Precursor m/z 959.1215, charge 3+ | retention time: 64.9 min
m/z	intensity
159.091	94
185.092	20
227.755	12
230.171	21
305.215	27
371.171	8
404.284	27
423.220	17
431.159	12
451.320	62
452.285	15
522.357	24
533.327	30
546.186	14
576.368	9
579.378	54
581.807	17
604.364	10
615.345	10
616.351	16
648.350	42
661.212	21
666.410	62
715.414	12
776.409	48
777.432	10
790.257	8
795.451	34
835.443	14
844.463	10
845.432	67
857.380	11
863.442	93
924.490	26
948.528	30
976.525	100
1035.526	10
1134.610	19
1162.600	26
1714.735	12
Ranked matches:
* [TMTpro]-VEDQSIWPSMDDDEEESGAK[TMTpro] (very strong)
Molecular formula: C109[13C]14H189N25[15N]4O47S
Calculated mass: 2874.3362 Da
Mass error: +2.2 ppm
Cleavages seen: 13 of 19
Protein match: Transmembrane protein 115 (TMEM115, Q12893)
Organism: Homo sapiens
Observed mass: 2874.343 Da
Stretches of unproven order: P8-E14
Explained peaks:
159.091 → imm(W)
185.092 → internal PS
305.215 → whole tag
371.171 → internal WPS
404.284 → b1
431.159 → internal PSMD
451.320 → y1
522.357 → y2
533.327 → b2
546.186 → internal PSMDD
579.378 → y3
648.350 → b3
661.212 → internal PSMDDD
666.410 → y4
776.409 → b4
777.432 → y5-H2O
795.451 → y5
835.443 → a5
845.432 → b5-H2O
857.380 → y13(2+)
863.442 → b5
924.490 → y6
948.528 → a6
976.525 → b6
1035.526 → y7-H2O
1134.610 → a7
1162.600 → b7

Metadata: The sample was taken from Homo sapiens. Sample details: material: cells. enzyme=trypsin. MS2 fragmentation method: HCD.